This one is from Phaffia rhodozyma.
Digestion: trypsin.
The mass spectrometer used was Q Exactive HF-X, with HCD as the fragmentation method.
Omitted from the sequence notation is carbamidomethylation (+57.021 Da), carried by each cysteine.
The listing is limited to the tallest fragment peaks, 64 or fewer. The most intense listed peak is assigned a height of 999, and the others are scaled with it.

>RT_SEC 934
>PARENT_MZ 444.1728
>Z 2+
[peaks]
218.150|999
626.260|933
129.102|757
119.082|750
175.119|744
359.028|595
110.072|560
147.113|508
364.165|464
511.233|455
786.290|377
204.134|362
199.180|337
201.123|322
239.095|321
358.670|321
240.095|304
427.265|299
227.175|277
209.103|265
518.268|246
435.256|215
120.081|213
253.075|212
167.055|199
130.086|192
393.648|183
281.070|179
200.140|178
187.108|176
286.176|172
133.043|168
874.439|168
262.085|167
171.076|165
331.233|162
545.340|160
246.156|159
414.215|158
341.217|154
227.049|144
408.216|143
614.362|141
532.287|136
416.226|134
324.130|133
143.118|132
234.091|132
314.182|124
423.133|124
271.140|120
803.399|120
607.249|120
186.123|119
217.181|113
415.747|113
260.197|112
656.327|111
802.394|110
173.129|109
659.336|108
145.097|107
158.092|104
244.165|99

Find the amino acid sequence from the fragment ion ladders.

Precursor neutral mass is 886.331 Da (m/z 444.1728, charge state 2+).

Beginning at water plus a proton (19.018), read the y ions from the C-terminus:
y1 147.113: +128.095 = K
y2 204.134: +57.021 = G
y3 364.165: +160.031 = C(+57.02)
y4 511.233: +147.068 = F
y5 626.260: +115.027 = D
y6 786.290: +160.030 = C(+57.02)
Interval from the last y ion to the full peptide (MH+): 101.05 = T

Match: TCDFCGK, calculated mass 886.331 Da.

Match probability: 99%
Fragment ions: 147.113 y1, 204.134 y2, 364.165 y3, 511.233 y4, 626.260 y5, 786.290 y6, 393.648 y6(2+), 262.085 b2, 129.102 y1-H2O, 130.086 y1-NH3, 186.123 y2-H2O, 187.108 y2-NH3, 234.091 a2, 423.133 internal CDF, 120.081 imm(F), 133.043 imm(C(cam))